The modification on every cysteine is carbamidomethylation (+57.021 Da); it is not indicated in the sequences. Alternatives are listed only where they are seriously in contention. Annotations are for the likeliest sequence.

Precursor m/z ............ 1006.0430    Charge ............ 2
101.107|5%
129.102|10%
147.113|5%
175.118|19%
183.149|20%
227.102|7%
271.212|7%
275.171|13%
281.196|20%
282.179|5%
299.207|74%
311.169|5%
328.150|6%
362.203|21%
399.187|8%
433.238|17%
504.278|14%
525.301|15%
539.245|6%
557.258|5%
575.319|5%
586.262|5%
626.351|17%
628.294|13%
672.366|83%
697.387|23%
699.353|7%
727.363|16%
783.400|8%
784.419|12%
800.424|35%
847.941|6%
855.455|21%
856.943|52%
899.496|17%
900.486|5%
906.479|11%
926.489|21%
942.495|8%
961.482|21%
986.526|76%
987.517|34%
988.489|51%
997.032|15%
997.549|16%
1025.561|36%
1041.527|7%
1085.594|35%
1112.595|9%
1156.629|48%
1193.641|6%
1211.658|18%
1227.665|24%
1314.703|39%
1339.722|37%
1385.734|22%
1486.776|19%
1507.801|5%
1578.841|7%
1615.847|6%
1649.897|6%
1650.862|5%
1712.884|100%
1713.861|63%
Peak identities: y1 +K = 147.113, y3 +GA = 275.171, y4 +S = 362.203, y5 +A = 433.238, y6 +A = 504.278, y7 +A = 575.319, y8 +P = 672.366, y9 +Q = 800.424, y10 +V = 899.496, y11 +S = 986.526, y12 +V = 1085.594, y13 +A = 1156.629, y14 +A = 1227.665, y15 +S = 1314.703, y16 +A = 1385.734, y17 +T = 1486.776, y19 +PE = 1712.884, y19 2+ = 856.943, y20 2+ +V = 906.479, b3 +KAV = 299.207, b5 +PE = 525.301, b6 +T = 626.351, b7 +A = 697.387, b8 +S = 784.419, b9 +A = 855.455, b10 +A = 926.489, b11 +V = 1025.561, b12 +S = 1112.595, b13 +V = 1211.658, b14 +Q = 1339.722, b16 +PA = 1507.801, b17 +A = 1578.841, b18 +A = 1649.897, y1-H2O = 129.102, y9-NH3 = 783.400, y19-H2O 2+ = 847.941, b3-H2O = 281.196, b3-NH3 = 282.179, b13-H2O = 1193.641, a1 = 101.107, a3 = 271.212, precursor-H2O 2+ = 997.032, int(PE) = 227.102, int(PAAA) = 311.169, int(PET) = 328.150, int(PETA) = 399.187, int(PETASA) = 557.258
Candidate sequences:
1) KAVPETASAAVSVQPAAASGAK (99%)
PTMs: none; Formula: C86H147N25O30; Calculated mass: 2010.0746 Da; Precursor mass error: -1.6 ppm; Matched intensity: 78%; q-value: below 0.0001; Measured neutral mass: 2010.071 Da

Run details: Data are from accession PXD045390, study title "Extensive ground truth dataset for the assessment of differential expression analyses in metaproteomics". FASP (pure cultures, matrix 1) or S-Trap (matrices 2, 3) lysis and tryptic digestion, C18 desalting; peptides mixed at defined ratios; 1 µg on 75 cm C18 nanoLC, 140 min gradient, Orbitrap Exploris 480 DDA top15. Digestion was done with trypsin. Fragment spectra were generated by HCD and measured on Orbitrap Exploris 480.